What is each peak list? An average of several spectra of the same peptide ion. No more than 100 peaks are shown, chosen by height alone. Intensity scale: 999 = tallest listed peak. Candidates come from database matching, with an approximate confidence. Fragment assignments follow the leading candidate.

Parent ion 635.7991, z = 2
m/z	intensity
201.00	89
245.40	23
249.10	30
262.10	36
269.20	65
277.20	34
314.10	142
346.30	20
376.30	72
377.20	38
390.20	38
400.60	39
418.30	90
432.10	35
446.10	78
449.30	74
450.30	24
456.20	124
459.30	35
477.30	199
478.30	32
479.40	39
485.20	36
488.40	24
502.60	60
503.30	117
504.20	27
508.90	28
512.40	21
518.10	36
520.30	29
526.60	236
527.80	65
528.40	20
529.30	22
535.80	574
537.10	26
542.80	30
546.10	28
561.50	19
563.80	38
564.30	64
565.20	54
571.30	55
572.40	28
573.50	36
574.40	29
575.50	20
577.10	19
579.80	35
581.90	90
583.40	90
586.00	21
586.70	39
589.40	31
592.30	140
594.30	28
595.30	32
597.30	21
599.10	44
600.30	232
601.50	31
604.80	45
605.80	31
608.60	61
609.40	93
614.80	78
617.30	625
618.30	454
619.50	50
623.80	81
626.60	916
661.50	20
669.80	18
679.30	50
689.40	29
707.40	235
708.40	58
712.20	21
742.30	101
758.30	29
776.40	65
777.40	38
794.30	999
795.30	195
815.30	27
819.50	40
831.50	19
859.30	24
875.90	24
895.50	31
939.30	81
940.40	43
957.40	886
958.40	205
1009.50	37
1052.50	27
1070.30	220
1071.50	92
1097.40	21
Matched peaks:
262.10	y2 +SR
376.30	y3 +N
592.30	y5 +DT
707.40	y6 +D
794.30	y7 +S
957.40	y8 +Y
1070.30	y9 +L
535.80	y9(2+)
201.00	b2 +SL
314.10	b3 +L
564.30	b5 +YS
679.30	b6 +D
895.50	b8 +DT
1009.50	b9 +N
939.30	y8-H2O
1052.50	y9-H2O
583.40	y10-H2O(2+)
449.30	a4
477.30	b4 or y4
626.60	p-H2O(2+)
708.40	y6 isotope
795.30	y7 isotope
958.40	y8 isotope
1071.50	y9 isotope
Suggested sequence: SLLYSDDTNSR 0.99
Chemical formula: C52H83N15O22; Share of listed intensity explained: 55%; Bonds covered: 7 of 10; From protein: Uncharacterized protein C31F10.16 (SPBC31F10.16, P87317); Location: 153-163; Order not shown by the fragments: S1-L2, D7-T8, S10-R11

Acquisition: The material is from Schizosaccharomyces pombe. The data were collected using CID fragmentation. Fragment tolerance: 0.5 m/z.